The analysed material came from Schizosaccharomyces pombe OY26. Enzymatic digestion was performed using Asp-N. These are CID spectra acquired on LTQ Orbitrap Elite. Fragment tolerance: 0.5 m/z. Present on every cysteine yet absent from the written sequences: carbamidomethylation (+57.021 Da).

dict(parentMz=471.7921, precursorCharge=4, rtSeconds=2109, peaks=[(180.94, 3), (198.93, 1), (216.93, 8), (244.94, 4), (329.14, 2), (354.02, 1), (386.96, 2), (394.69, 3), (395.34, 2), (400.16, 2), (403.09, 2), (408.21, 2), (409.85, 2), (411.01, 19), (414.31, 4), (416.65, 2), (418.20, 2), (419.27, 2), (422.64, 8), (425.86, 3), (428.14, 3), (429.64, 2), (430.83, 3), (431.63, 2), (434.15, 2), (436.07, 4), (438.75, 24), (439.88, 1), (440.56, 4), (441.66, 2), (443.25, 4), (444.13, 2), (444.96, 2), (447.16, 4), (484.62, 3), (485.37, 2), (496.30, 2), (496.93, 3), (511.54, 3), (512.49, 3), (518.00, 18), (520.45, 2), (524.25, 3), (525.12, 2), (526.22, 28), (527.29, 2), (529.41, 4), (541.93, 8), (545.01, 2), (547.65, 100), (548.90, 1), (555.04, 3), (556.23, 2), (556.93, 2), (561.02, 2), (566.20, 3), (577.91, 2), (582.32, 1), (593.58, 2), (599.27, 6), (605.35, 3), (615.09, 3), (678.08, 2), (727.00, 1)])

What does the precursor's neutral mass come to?
Taking the proton mass 1.00728 off the m/z and then multiplying by 4 gives 1883.139 Da.

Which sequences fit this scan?
DEPVKM(+15.99)RKVKKLVKVA (prob. 99%)

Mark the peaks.
y14^3 (547.65), b2 (244.94), y5 (529.41)

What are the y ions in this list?
y5 and y14.

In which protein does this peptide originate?
Heat shock protein homolog pss1 (pss1, O59838), residues 525 to 540.

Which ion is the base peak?
Identity of m/z 547.65: y14^3 - the last 14 residues (PVKMRKVKKLVKVA), charge 3+.